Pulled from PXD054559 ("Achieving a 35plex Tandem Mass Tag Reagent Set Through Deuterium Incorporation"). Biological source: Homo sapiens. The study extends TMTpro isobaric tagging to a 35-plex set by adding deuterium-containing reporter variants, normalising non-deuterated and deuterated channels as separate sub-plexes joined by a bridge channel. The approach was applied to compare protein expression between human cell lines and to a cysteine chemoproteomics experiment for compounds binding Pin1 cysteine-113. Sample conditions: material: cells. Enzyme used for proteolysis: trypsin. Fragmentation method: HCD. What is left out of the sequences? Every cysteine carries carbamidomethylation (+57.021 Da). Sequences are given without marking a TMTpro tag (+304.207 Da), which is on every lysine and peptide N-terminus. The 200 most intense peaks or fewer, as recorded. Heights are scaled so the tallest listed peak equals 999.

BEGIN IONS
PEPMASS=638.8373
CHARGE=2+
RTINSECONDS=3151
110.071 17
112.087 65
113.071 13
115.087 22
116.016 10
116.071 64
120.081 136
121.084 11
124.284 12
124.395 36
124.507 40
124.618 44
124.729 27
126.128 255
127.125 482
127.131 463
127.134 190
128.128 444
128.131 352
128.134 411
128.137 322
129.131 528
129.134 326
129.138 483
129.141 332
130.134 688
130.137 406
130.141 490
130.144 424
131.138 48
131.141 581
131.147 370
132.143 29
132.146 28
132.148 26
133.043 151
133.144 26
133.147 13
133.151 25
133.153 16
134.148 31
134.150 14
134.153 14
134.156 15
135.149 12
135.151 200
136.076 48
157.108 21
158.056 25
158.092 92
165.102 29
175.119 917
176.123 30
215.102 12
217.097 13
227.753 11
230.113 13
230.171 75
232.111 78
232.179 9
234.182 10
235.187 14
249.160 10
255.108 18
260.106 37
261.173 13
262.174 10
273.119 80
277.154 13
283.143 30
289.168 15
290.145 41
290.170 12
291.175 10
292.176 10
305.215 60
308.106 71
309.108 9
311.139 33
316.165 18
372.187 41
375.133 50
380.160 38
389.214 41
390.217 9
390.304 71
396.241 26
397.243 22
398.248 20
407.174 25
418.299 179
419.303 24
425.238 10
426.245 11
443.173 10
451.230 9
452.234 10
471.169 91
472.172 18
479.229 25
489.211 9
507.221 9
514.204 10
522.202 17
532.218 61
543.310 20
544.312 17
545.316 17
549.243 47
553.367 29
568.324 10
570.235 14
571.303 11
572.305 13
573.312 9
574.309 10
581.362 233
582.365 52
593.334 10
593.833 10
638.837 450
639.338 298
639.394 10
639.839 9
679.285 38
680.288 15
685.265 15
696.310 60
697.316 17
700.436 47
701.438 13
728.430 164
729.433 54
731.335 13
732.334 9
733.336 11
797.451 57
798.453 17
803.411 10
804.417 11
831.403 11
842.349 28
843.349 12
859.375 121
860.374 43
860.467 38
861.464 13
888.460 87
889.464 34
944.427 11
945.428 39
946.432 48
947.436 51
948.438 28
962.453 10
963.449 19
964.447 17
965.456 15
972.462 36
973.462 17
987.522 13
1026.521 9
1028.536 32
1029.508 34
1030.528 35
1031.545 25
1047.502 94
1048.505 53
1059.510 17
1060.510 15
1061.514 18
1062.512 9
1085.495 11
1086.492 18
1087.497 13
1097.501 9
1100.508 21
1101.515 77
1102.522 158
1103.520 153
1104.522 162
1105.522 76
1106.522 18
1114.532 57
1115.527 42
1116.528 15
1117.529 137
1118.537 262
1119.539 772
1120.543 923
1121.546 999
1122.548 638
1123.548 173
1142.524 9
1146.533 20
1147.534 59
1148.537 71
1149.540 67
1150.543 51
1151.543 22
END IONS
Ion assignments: 175.119 y1, 290.145 y2, 389.214 y3, 549.243 y4, 696.310 y5, 859.375 y6, 418.299 b1, 581.362 b2, 728.430 b3, 888.460 b4, 987.522 b5, 157.108 y1-H2O, 158.092 y1-NH3, 273.119 y2-NH3, 372.187 y3-NH3, 532.218 y4-NH3, 679.285 y5-NH3, 842.349 y6-NH3, 390.304 a1, 553.367 a2, 700.436 a3, 860.467 a4, 638.837 parent^2+, 375.133 internal CVD, 407.174 internal FCV, 471.169 internal YFC, 522.202 internal FCVD, 570.235 internal YFCV, 112.087 Imm-R-NH3, 120.081 Imm-F, 133.043 Imm-C(cam), 136.076 Imm-Y, 305.215 whole tag, 126.128 tag reporter, 127.125 tag reporter, 127.131 tag reporter, 127.134 tag reporter, 128.128 tag reporter, 128.131 tag reporter, 128.134 tag reporter, 128.137 tag reporter, 129.131 tag reporter, 129.134 tag reporter, 129.138 tag reporter, 129.141 tag reporter, 130.134 tag reporter, 130.137 tag reporter, 130.141 tag reporter, 130.144 tag reporter, 131.138 tag reporter, 131.141 tag reporter, 131.147 tag reporter, 132.143 tag reporter, 132.146 tag reporter, 132.148 tag reporter, 133.144 tag reporter, 133.147 tag reporter, 133.151 tag reporter, 133.153 tag reporter, 134.148 tag reporter, 134.150 tag reporter, 134.153 tag reporter, 134.156 tag reporter, 135.149 tag reporter, 135.151 tag reporter, 121.084 Imm-F isotope, 176.123 y1 isotope, 390.217 y3 isotope, 419.303 b1 isotope, 472.172 internal YFC isotope, 582.365 b2 isotope, 639.338 parent^2+ isotope, 639.839 parent^2+ 2nd isotope, 680.288 y5-NH3 isotope, 697.316 y5 isotope, 701.438 a3 isotope, 729.433 b3 isotope, 843.349 y6-NH3 isotope, 860.374 y6 isotope, 861.464 a4 isotope, 889.464 b4 isotope
Best match: LYFCVDR
Est. probability: 0.99
Runners-up: none
Modified residues: only the fixed ones
Molecular formula: C52[13C]7H90N12[15N]2O15S
Theoretical neutral mass: 1275.6606 Da
Backbone bonds with an ion: 6 of 6
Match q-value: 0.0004
Source protein: Insulin receptor substrate 4 (IRS4, O14654)
Location: 655-661
Protein's organism: Homo sapiens
Residues whose order the peaks leave open: none